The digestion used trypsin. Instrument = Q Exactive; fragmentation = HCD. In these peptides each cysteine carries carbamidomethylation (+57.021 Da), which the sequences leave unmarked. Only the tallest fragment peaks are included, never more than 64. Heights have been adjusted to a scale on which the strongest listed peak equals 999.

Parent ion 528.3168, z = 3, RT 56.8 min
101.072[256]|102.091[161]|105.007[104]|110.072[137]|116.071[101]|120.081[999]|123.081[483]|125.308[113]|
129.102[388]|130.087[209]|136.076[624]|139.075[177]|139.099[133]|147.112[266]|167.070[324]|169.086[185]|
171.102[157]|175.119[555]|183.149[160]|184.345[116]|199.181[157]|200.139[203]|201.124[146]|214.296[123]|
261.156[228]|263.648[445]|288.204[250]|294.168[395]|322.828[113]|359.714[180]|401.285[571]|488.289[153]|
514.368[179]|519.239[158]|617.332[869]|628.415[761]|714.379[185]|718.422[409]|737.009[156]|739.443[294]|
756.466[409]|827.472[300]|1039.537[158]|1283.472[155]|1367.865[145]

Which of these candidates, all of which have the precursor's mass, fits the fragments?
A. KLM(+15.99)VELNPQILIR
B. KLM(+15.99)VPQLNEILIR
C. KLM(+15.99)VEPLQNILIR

Answer: C
Matched ions (b and y): 6 for A, 5 for B and 10 for C.

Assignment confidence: confident, 99%
Marked peaks: immonium Q 101.072; y1 175.119; y2 288.204; y3 401.285; b4 488.289; y4 514.368; b5 617.332; y5 628.415; b6 714.379; y6-NH3 739.443; y6 756.466; b7 827.472